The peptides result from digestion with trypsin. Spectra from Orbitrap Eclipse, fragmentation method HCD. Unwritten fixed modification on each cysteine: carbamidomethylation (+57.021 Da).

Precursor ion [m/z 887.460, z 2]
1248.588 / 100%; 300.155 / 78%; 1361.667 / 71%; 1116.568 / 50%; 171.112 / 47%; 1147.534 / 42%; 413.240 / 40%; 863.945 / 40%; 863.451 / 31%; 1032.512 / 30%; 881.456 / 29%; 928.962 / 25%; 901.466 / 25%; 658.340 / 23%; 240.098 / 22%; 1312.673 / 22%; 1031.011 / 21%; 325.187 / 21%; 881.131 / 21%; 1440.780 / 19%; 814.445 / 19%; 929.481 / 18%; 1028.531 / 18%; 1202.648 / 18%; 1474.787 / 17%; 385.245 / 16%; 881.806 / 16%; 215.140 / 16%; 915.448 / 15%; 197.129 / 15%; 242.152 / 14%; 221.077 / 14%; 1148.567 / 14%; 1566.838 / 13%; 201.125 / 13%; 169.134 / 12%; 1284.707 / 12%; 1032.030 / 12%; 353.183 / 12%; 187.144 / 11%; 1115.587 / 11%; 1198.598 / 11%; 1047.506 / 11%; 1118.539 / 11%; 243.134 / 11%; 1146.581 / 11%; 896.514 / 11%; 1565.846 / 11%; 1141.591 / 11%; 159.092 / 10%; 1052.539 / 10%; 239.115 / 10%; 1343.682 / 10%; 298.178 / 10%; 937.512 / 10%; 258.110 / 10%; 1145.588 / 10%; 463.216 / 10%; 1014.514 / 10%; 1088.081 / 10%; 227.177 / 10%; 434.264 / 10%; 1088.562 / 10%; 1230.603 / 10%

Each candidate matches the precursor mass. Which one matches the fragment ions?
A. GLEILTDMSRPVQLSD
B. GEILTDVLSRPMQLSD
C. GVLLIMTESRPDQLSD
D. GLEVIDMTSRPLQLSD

(A)

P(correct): 90%
Fragment annotation: 221.077 (y2), 658.340 (y6), 814.445 (y7), 901.466 (y8), 1032.512 (y9), 1147.534 (y10), 1248.588 (y11), 1361.667 (y12), 171.112 (b2), 300.155 (b3), 413.240 (b4), 1116.568 (b10), 1312.673 (b12), 1014.514 (y9-H2O), 1343.682 (y12-H2O), 385.245 (a4), 169.134 (internal PV-CO), 187.144 (internal LT-CO), 197.129 (internal PV), 201.125 (internal LS), 215.140 (internal LT), 227.177 (internal IL), 242.152 (internal QL), 243.134 (internal LE), 325.187 (internal PVQ)